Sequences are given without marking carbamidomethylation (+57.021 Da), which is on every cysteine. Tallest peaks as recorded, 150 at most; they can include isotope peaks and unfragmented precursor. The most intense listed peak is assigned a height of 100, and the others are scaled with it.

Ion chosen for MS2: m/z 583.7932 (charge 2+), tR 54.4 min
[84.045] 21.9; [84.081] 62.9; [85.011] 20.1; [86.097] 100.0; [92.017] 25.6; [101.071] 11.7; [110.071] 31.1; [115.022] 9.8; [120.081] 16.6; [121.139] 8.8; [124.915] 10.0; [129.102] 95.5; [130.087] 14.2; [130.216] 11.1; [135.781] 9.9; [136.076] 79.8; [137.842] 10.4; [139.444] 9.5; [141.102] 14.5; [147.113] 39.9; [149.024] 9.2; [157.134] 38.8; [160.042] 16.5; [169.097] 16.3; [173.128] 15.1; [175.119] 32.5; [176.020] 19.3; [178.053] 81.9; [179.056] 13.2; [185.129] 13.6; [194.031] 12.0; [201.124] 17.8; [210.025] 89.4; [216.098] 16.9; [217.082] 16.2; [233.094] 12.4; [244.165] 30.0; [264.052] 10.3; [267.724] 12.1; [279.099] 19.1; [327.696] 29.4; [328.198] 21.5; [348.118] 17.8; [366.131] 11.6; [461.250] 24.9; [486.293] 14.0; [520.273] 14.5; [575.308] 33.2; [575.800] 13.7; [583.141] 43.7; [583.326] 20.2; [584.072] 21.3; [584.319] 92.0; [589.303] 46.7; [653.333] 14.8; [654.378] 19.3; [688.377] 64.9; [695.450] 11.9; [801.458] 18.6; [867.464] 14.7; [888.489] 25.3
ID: YDSLVQSQAR (firm, 99%)
Modifications: none
Monoisotopic mass: 1165.5728 Da
Error: -0.8 ppm
Bonds covered: 6 of 9
From protein: CDK5 regulatory subunit-associated protein 2 (Cdk5rap2, Q8K389)
Location: 1247-1256
Order not fixed by the main ion series: Y1-D2, S7-A9
Interpreted peaks: 175.119 y1, 461.250 y4, 589.303 y5, 688.377 y6, 801.458 y7, 888.489 y8, 279.099 b2, 366.131 b3, 348.118 b3-18, 84.045 imm. Q-17, 86.097 imm. L/I, 101.071 imm. Q, 136.076 imm. Y

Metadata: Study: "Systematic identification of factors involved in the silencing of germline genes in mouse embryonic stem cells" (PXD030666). In terms of species, the sample is from Mus musculus. Sample conditions: material: embryonic stem cells; genotype: Usp7 knockout; treatment: anti-USP7 immunoprecipitation; extract: USP7 immunoprecipitate. Enzymatic digestion was performed using trypsin. Note that the instrument was Q Exactive Plus.